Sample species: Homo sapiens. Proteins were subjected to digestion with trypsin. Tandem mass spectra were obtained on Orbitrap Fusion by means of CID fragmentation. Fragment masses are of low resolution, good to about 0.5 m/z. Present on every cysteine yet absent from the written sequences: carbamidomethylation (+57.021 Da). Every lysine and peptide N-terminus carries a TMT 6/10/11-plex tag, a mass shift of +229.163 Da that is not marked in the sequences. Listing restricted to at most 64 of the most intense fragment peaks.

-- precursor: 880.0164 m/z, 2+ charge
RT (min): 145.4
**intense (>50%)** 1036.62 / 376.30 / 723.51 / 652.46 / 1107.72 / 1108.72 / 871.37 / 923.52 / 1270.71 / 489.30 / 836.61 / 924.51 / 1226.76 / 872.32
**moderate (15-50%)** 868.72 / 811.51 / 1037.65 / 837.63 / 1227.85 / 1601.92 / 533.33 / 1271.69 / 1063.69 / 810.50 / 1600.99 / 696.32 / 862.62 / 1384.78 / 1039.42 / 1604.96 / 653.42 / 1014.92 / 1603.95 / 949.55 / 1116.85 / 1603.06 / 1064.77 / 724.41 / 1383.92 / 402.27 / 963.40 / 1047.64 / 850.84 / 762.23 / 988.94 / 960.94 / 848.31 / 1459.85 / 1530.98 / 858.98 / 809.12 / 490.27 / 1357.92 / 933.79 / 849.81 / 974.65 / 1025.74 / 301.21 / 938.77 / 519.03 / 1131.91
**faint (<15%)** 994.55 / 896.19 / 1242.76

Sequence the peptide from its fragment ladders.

The neutral mass calculated from the precursor m/z 880.0164 and charge 2+ is 1758.018 Da.

The y series goes from the C-terminus, and its starting value is water plus a proton (19.018):
y1 376.30: +357.28 = K(+229.16)
y2 489.30: +113.00 = L/I
y3 652.46: +163.16 = Y
y4 723.51: +71.05 = A
y5 836.61: +113.10 = L/I
y6 949.55: +112.94 = L/I
y7 1063.69: +114.14 = N
y8 1226.76: +163.07 = Y
y9 1357.92: +131.16 = M
What remains between the final y ion and the whole peptide (MH+)? 401.11 = a gap (could be A + T, or D + G, after taking off the terminal +229.16, in either order)

The b ladder begins at 1.007 (a proton) and is read from the N-terminus:
b1 301.21: +300.20 = A with the terminal +229.16
b2 402.27: +101.06 = T
b3 533.33: +131.06 = M
b4 696.32: +162.99 = Y
b5 810.50: +114.18 = N
b6 923.52: +113.02 = L/I
b7 1036.62: +113.10 = L/I
b8 1107.72: +71.10 = A
b9 1270.71: +162.99 = Y
b10 1383.92: +113.21 = L/I
MH+ minus water minus the last b ion: 357.09 = K(+229.16)

The peptide comes out as ATMYNLLAYIK, calculated mass 1758.016 Da. The masses do not tell L from I, so that choice is not read from the ladders.

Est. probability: 0.99
Assignments:
376.30	y1
489.30	y2
652.46	y3
723.51	y4
836.61	y5
949.55	y6
1063.69	y7
1226.76	y8
1357.92	y9
301.21	b1
402.27	b2
533.33	b3
696.32	b4
810.50	b5
923.52	b6
1036.62	b7
1107.72	b8
1270.71	b9
1383.92	b10
871.37	precursor-18^2+
490.27	y2 isotope
653.42	y3 isotope
724.41	y4 isotope
837.63	y5 isotope
1037.65	b7 isotope
1064.77	y7 isotope
1227.85	y8 isotope
1271.69	b9 isotope